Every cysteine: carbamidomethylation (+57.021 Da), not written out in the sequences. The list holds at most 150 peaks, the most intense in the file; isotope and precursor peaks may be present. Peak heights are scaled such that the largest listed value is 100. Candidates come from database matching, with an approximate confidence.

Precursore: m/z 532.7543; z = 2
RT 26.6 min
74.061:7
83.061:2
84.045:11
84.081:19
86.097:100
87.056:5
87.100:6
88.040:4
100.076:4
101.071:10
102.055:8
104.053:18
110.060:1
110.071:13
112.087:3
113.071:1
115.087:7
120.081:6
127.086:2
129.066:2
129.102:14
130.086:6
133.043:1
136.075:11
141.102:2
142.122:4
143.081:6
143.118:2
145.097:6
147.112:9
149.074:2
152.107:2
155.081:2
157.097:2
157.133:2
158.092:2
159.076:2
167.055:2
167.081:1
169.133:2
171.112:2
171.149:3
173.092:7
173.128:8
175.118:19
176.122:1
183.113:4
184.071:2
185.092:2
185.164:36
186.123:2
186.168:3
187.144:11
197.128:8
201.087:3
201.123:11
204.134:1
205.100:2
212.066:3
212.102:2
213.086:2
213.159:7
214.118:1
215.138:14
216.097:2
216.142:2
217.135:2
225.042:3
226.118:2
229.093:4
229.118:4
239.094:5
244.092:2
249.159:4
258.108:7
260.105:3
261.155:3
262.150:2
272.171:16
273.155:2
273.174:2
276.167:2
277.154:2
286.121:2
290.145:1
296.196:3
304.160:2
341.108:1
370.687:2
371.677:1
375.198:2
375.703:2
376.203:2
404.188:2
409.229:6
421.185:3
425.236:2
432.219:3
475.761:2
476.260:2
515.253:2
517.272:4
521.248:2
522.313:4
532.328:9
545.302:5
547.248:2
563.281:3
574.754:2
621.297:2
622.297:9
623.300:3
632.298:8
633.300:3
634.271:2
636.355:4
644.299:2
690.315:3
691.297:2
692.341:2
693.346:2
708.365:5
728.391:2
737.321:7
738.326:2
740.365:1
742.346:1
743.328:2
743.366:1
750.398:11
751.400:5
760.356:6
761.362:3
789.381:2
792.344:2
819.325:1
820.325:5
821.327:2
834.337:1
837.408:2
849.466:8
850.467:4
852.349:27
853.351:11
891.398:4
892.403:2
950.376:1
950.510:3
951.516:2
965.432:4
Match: VIDDTNMTR
How sure: 99%
PTMs: none
Formula: C42H73N13O17S
Calculated monoisotopic mass: 1063.4968 Da
Mass error: -2.6 ppm
Backbone bonds with an ion: 7 of 8
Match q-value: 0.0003
Source protein: Keratin 18b (LOC115584132, A0A671XAV3)
Residues the ladder does not order: N6-M7
Annotation:
86.097,L/I immonium
185.164,a2
852.349,y7
175.118,y1
104.053,M immonium
853.351,y7+i
622.297,y5
74.061,T immonium
213.159,b2
737.321,y6
87.100,L/I immonium+i
87.056,N immonium
88.040,D immonium
965.432,y8
186.168,a2+i
112.087,R-NH3 immonium
623.300,y5+i
158.092,y1-NH3
738.326,y6+i
521.248,y4
276.167,y2
834.337,y7-H2O
176.122,y1+i
Probably co-isolated: ITVNNLHPR, charge 2, m/z 532.30; its peaks: b2 215.138, y2 272.171, y3 409.229, y4 522.313, y5 636.355, y6 750.398, y7 849.466, y8 950.510

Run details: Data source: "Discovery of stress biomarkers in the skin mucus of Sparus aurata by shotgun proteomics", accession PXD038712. Source organism: Sparus aurata. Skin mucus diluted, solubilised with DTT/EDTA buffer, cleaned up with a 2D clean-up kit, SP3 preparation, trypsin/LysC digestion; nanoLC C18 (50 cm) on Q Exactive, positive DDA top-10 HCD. Sample details: material: skin mucus; treatment: hypoxia. Digest: trypsin. Data acquired on Q Exactive.